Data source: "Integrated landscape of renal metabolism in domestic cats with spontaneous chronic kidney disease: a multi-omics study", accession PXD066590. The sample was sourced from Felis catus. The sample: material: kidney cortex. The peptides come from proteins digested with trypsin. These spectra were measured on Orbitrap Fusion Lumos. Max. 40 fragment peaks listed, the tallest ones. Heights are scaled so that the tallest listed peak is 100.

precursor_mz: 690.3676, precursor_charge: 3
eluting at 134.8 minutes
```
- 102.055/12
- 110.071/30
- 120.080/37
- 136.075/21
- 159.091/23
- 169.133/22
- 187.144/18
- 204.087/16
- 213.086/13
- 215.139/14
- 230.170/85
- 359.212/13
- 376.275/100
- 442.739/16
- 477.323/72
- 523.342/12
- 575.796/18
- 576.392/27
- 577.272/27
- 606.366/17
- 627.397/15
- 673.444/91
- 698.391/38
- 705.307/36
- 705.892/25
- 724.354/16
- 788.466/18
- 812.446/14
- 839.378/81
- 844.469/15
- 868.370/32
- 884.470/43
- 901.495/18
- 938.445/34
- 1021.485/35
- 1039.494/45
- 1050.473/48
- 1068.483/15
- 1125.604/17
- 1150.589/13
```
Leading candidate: [TMT6plex]-FSEMDVTLEDPVTK[TMT6plex] (0.99)
Modified residues: a TMT 6/10/11-plex tag on the N-terminus and a TMT 6/10/11-plex tag on K14; Theoretical neutral mass: 2068.0804 Da; Intensity explained: 56%; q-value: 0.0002; Protein match: V-type proton ATPase subunit a (ATP6V0A4, A0ABI7WKZ2); Neutral mass: 2068.081 Da
Explained peaks: 102.055 is imm(E); 120.080 is imm(F); 187.144 is internal TL-CO; 213.086 is internal DP; 215.139 is internal TL; 230.170 is intact tag; 376.275 is y1; 477.323 is y2; 576.392 is y3; 673.444 is y4; 724.354 is b4; 788.466 is y5; 839.378 is b5; 938.445 is b6; 1021.485 is b7-H2O; 1039.494 is b7